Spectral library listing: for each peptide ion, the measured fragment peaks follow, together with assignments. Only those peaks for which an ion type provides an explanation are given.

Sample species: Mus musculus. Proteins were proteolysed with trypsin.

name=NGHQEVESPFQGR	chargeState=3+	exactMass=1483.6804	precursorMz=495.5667
Mass | abundance | Annotation
:-: | :-: | :-:
101.071 | 23 | Q immonium
102.055 | 24 | E immonium
110.071 | 100 | H immonium
120.080 | 13 | F immonium
158.092 | 13 | y1-NH3
175.119 | 43 | y1
232.139 | 13 | y2
302.663 | 28 | y5++
360.199 | 26 | y3
437.184 | 12 | b4
507.266 | 35 | y4
566.232 | 34 | b5
604.321 | 61 | y5
665.301 | 13 | b6
691.353 | 27 | y6
Match confidence: 0.99

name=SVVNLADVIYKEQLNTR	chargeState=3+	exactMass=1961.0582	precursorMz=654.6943
Mass | abundance | Annotation
:-: | :-: | :-:
136.076 | 7 | Y immonium
159.113 | 100 | a2
175.119 | 9 | y1
187.108 | 50 | b2
200.139 | 11 | NL-CO internal
214.118 | 26 | VN internal
228.134 | 11 | NL internal
286.139 | 9 | ADV internal
286.177 | 6 | b3
300.155 | 5 | LAD internal
327.204 | 7 | VNL internal
399.225 | 7 | LADV internal
414.200 | 8 | NLAD internal
503.296 | 6 | y4
526.279 | 12 | y8++
582.821 | 9 | y9++
631.354 | 11 | y5
632.354 | 15 | y10++
689.869 | 13 | y11++
725.387 | 33 | y12++
760.395 | 27 | y6
781.929 | 19 | y13++
830.442 | 6 | y14-NH3++
838.951 | 27 | y14++
879.973 | 5 | y15-NH3++
888.485 | 53 | y7
1051.549 | 41 | y8
1164.637 | 28 | y9
1263.702 | 6 | y10
1378.737 | 12 | y11
1449.766 | 9 | y12
Match confidence: 0.99

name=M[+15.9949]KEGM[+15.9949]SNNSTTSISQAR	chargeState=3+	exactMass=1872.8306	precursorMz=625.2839
Mass | abundance | Annotation
:-: | :-: | :-:
171.076 | 10 | ST-H2O internal
173.128 | 10 | SI-CO internal
175.119 | 21 | y1
189.087 | 7 | ST internal
201.123 | 7 | SI internal
202.081 | 12 | SN internal
212.139 | 12 | b2-CH4SO
229.128 | 7 | y2-NH3
246.156 | 7 | y2
276.138 | 17 | b2
374.214 | 9 | y3
405.177 | 10 | b3
454.168 | 9 | b8-NH3++
461.246 | 84 | y4
462.680 | 12 | b8++
506.198 | 7 | b9++
574.332 | 43 | y5
661.362 | 86 | y6
762.410 | 100 | y7
810.313 | 8 | b7
863.458 | 52 | y8
924.352 | 6 | b8
950.483 | 18 | y9
1064.535 | 7 | y10
Match confidence: 0.99

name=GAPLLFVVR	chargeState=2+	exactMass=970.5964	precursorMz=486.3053
Mass | abundance | Annotation
:-: | :-: | :-:
101.071 | 11 | a2
120.081 | 32 | F immonium
129.066 | 7 | b2
175.119 | 18 | y1
183.149 | 63 | PL-CO internal
211.144 | 40 | PL internal
226.118 | 12 | b3
233.165 | 5 | LF-CO internal
257.160 | 3 | y2-NH3
261.157 | 7 | LF internal
274.187 | 3 | y2
324.228 | 7 | PLL internal
339.203 | 4 | b4
373.256 | 10 | y3
422.276 | 27 | y7++
520.324 | 52 | y4
633.408 | 100 | y5
746.491 | 45 | y6
843.543 | 21 | y7
Match confidence: 0.99

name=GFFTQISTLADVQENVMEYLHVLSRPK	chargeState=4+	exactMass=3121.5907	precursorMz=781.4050
Mass | abundance | Annotation
:-: | :-: | :-:
101.071 | 16 | Q immonium
120.081 | 100 | F immonium
136.076 | 25 | Y immonium
177.102 | 45 | a2
205.097 | 23 | b2
230.113 | 22 | TQ internal
352.166 | 16 | b3
377.182 | 15 | FTQ internal
453.212 | 14 | b4
487.300 | 15 | y4
600.382 | 34 | y5
686.872 | 39 | y11++
694.353 | 16 | b6
699.452 | 22 | y6
736.408 | 12 | y12++
793.429 | 34 | y13++
836.512 | 41 | y7
848.945 | 11 | y14-H2O++
849.445 | 16 | y14-NH3++
857.947 | 49 | y14++
912.981 | 12 | y15-H2O++
913.468 | 43 | y15-NH3++
921.980 | 50 | y15++
949.593 | 15 | y8
971.516 | 19 | y16++
977.501 | 11 | b9-H2O
1029.026 | 33 | y17++
1064.544 | 32 | y18++
1112.653 | 21 | y9
1241.703 | 13 | y10
1372.738 | 24 | y11
Match confidence: 0.99